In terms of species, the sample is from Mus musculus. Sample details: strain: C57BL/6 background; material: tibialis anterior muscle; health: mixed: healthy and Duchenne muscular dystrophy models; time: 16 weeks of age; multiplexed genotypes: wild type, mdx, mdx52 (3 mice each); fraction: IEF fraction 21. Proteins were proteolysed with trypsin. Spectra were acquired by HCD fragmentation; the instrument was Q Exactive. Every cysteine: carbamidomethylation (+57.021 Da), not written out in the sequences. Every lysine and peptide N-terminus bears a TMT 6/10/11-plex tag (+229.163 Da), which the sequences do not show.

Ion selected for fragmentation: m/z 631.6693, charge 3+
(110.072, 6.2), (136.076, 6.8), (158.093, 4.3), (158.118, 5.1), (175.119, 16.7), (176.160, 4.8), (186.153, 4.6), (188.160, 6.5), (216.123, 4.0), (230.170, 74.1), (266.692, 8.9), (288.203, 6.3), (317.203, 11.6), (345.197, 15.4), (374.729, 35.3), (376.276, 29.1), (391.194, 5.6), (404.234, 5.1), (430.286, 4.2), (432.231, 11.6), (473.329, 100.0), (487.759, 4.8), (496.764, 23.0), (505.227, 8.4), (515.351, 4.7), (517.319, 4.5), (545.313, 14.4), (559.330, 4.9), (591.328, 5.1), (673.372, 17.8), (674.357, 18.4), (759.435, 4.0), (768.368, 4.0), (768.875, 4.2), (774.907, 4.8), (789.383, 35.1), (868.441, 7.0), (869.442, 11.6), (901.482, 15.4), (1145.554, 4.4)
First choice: DSIQLDEDSERK
Confidence: confident, 99%
Explained intensity: 51%
Bonds covered: 8 of 11
Taxon: Mus musculus
Precursor neutral mass: 1891.986 Da
Order not fixed by the main ion series: L5-D6, E7-D8, S9-E10
Peak identities: 376.276 = y1 | 266.692 = y2²⁺ | 374.729 = y4²⁺ | 496.764 = y6²⁺ | 774.907 = y11²⁺ | 345.197 = b1 | 432.231 = b2 | 545.313 = b3 | 673.372 = b4 | 901.482 = b6 | 1145.554 = b8 | 515.351 = y2-NH3 | 487.759 = y6-H2O²⁺ | 317.203 = a1 | 404.234 = a2 | 517.319 = a3 | 230.170 = tag ion